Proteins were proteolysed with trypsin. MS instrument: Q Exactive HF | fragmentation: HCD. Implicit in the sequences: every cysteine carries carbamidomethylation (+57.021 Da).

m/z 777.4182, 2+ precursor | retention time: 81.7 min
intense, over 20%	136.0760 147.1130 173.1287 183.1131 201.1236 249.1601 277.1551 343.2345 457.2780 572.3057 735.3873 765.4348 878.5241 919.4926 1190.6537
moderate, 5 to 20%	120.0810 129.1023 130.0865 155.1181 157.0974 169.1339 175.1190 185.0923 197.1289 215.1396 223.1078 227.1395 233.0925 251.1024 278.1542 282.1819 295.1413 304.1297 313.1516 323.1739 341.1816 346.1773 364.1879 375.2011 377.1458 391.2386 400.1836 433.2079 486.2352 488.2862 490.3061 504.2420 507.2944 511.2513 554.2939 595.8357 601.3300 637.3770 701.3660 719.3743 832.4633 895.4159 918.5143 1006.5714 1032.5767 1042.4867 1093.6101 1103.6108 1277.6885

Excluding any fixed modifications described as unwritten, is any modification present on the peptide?
Modified: yes (deamidation on N10).

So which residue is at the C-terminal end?
K, lysine.

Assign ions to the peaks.
y1+ 147.11, y3+ 343.23, y4+ 457.28, y5+ 572.31, y6+ 719.37, y7+ 832.46, y8+ 919.49, y9+ 1032.58, y10+ 1103.61, y11+ 1190.65, b2+ 201.12, b3+ 364.19, y1-H2O+ 129.10, y1-NH3+ 130.09, b2-H2O+ 183.11, b3-H2O+ 346.18, b4-H2O+ 433.21, b5-H2O+ 504.24, a2+ 173.13, int(PV-CO) 169.13, int(PV) 197.13, int(YS-CO) 223.11, int(YS-H2O) 233.09, int(LY-CO) 249.16, int(YS) 251.10, int(LY) 277.16, int(FN[+0.9840]N) 377.15, imm(F) 120.08, imm(Y) 136.08

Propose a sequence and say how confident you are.
SLYSAISLFN[+0.9840]NPVK - 95%